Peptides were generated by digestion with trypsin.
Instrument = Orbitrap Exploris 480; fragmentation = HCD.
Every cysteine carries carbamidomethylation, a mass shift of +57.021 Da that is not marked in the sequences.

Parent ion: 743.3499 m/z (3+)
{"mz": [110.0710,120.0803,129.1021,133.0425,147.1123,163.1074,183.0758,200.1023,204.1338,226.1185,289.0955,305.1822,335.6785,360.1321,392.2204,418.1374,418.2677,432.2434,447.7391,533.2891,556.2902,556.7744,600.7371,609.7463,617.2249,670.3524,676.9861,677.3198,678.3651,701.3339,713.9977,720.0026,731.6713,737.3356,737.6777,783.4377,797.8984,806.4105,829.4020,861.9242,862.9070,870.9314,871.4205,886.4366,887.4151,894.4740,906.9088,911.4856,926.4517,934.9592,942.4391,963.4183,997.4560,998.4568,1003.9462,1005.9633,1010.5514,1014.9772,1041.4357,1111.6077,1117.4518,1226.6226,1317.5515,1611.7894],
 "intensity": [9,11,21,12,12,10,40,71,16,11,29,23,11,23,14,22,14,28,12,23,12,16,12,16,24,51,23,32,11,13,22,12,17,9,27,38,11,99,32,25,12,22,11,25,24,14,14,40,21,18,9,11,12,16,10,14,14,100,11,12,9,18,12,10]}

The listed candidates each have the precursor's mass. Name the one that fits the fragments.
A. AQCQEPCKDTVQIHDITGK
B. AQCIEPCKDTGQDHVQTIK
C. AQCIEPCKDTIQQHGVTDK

AQCQEPCKDTVQIHDITGK, labeled A. Match counts for b and y ions: 24 for A, 5 for B and 5 for C.

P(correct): 99%
Annotation: imm. H = 110.0710, y1-H2O = 129.1021, imm. C(cam) = 133.0425, y1 = 147.1123, b2-NH3 = 183.0758, b2 = 200.1023, y2 = 204.1338, internal QC = 289.0955, y3 = 305.1822, y6++ = 335.6785, b3 = 360.1321, y7++ = 392.2204, internal CQE = 418.1374, y4 = 418.2677, y8-NH3++ = 447.7391, y5 = 533.2891, b10-H2O++ = 600.7371, b10++ = 609.7463, b5 = 617.2249, y6 = 670.3524, y17+++ = 676.9861, y17+++ isotope = 677.3198, precursor-H2O+++ = 737.3356, precursor-NH3+++ = 737.6777, y7 = 783.4377, y14-NH3++ = 797.8984, y14++ = 806.4105, y15-H2O++ = 861.9242, y15++ = 870.9314, y8-NH3 = 894.4740, y8 = 911.4856, y16-NH3++ = 926.4517, y16++ = 934.9592, b17-H2O++ = 1003.9462, y17-H2O++ = 1005.9633, y9 = 1010.5514, y17++ = 1014.9772, y10 = 1111.6077, b9 = 1117.4518, y11 = 1226.6226, b11 = 1317.5515, y14 = 1611.7894